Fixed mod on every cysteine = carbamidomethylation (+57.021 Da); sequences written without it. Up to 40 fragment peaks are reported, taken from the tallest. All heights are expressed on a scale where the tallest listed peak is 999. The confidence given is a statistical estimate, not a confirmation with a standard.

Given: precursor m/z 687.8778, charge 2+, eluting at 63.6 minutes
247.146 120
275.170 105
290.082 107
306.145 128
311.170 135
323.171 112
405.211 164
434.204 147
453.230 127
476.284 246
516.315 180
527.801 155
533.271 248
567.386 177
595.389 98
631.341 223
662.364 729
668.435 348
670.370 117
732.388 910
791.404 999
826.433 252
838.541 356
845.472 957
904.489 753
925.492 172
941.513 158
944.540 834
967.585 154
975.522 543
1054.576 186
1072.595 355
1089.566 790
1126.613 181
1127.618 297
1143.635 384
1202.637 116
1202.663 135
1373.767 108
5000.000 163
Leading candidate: ATLNALEWTVTR - confident
Calculated monoisotopic mass: 1373.7303 Da
Backbone bonds with an ion: 7 of 11
Neutral mass: 1373.741 Da
Stretches of unproven order: A1-T2, T9-R12
Marked peaks: y4 = 476.284, y5 +W = 662.364, y6 +E = 791.404, y7 +L = 904.489, y8 +A = 975.522, y9 +N = 1089.566, y10 +L = 1202.663

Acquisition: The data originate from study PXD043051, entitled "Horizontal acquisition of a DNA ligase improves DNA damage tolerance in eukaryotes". Source species: Adineta vaga. Experimental condition: material: whole animal soluble protein extract. Proteolytic enzyme: trypsin. For these measurements the instrument was timsTOF Pro.